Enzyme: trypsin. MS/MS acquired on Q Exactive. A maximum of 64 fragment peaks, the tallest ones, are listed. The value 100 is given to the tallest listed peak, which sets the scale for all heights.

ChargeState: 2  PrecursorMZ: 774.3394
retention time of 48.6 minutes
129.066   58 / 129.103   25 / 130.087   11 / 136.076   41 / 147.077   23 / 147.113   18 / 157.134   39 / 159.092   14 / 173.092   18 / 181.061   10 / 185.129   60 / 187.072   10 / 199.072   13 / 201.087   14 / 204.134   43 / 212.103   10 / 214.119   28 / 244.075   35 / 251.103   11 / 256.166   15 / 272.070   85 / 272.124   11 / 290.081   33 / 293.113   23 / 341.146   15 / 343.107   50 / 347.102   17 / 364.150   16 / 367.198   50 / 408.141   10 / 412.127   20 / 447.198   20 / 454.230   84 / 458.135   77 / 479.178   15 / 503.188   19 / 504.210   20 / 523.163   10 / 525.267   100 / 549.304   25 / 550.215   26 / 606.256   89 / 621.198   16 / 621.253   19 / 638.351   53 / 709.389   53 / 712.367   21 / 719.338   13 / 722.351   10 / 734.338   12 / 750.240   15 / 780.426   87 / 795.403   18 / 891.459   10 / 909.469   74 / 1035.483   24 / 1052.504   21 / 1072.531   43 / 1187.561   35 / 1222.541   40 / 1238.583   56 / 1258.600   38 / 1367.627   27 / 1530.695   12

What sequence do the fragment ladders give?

Converting the precursor at m/z 774.3394 (2+) to neutral mass gives 1546.664 Da.

Starting from water plus a proton (19.018), the y series reads from the C-terminus:
y1 147.113: +128.095 = K
y2 204.134: +57.021 = G
y3 367.198: +163.064 = Y
y4 454.230: +87.032 = S
y5 525.267: +71.037 = A
y6 638.351: +113.084 = L/I
y7 709.389: +71.038 = A
y8 780.426: +71.037 = A
y9 909.469: +129.043 = E
y10 1072.531: +163.062 = Y
y11 1187.561: +115.030 = D
y12 1258.600: +71.039 = A
From the final y ion to the whole peptide (MH+): 289.07 = maybe C(+57.02) + E; order not shown

That gives <289.07>ADYEAALASYGK; these steps do not settle the rest. Each L may be isoleucine.

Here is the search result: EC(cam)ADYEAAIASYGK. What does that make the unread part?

- EC(cam): calculated 289.073, observed 289.07
Total: 1546.661 Da calculated, 1546.664 Da from the precursor.

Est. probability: 0.99
Peak assignments: 525.267 y5, 780.426 y8, 272.070 b2-H2O, 454.230 y4, 458.135 b4-H2O, 909.469 y9, 185.129 int AI, 638.351 y6, 709.389 y7, 343.107 b3-H2O, 367.198 y3, 1072.531 y10, 204.134 y2, 136.076 imm Y, 157.134 int AI-CO, 1258.600 y12, 1187.561 y11, 290.081 b2, 129.103 y1-H2O, 293.113 int YE, 147.113 y1, 173.092 int EA-CO, 347.102 int C(cam)AD, 364.150 int YEA, 621.198 b5-H2O, 256.166 int AAI, 479.178 int ADYE, 750.240 b6-H2O, 201.087 int EA, 130.087 y1-NH3, 272.124 int EAA, 251.103 int SY, 891.459 y9-H2O, 187.072 int AD, 408.141 int DYE
Likely also present: GGVIPNEYIPSC(cam)DK, charge 2, m/z 774.87; its peaks: 214.119 b3, 606.256 y5, 719.338 y6, 1222.541 y10